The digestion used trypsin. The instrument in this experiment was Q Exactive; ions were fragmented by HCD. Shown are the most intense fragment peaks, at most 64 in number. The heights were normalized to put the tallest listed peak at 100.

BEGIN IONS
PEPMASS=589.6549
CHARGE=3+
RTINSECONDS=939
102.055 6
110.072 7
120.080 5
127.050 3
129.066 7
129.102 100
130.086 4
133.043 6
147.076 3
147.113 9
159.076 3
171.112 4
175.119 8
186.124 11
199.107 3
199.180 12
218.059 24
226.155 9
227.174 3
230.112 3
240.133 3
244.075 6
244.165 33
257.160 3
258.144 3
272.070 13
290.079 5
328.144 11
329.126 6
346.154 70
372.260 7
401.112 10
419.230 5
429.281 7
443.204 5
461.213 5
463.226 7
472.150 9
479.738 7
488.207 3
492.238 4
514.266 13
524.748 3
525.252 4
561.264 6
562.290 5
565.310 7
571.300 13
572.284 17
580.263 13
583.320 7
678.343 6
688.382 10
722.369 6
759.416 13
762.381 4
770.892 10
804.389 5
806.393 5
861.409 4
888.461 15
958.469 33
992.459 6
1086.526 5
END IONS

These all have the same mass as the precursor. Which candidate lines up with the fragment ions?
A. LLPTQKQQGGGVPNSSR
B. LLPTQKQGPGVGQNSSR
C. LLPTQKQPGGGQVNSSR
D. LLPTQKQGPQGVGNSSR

Option: C; peptide: LLPTQKQPGGGQVNSSR. For the b and y ions, the match counts are 8 for A, 9 for B, 11 for C and 9 for D.

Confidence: 99%
Annotation:
958.47,y10
514.27,y15+++
199.18,a2
770.89,y15++
175.12,y1
463.23,y4
479.74,y10++
722.37,y14++
1086.53,y11
562.29,y5
804.39,y8
861.41,y9
762.38,y15-NH3++
227.17,b2